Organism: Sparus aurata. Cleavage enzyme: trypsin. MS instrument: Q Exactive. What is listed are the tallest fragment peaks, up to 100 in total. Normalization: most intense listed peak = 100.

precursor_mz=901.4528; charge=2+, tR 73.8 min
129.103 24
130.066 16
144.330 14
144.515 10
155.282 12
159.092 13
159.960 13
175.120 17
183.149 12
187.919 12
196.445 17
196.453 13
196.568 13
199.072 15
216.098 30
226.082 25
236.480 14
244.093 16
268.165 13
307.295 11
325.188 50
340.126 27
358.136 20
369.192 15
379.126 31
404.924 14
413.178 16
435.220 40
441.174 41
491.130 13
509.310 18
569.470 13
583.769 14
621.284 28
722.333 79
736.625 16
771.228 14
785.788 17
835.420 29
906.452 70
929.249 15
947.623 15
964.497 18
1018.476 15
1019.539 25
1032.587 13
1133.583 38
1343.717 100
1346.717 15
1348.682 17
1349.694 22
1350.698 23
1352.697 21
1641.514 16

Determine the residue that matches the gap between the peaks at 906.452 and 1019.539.
A residue mass of 113.084, that of leucine or isoleucine (L/I), matches the observed gap of 113.087.

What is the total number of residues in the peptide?
18 amino acid residues.

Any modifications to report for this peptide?
Nope.

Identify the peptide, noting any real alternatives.
ENNTPLNIAITGESGSGK
Probability correct: 99%

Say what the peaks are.
129.103 y1-H2O, 216.098 a2, 226.082 b2-H2O, 244.093 b2, 325.188 internal PLN, 340.126 b3-H2O, 358.136 b3, 435.220 y5, 441.174 b4-H2O, 509.310 internal PLNIA, 621.284 y7, 722.333 y8, 835.420 y9, 906.452 y10, 1019.539 y11, 1133.583 y12, 1343.717 y14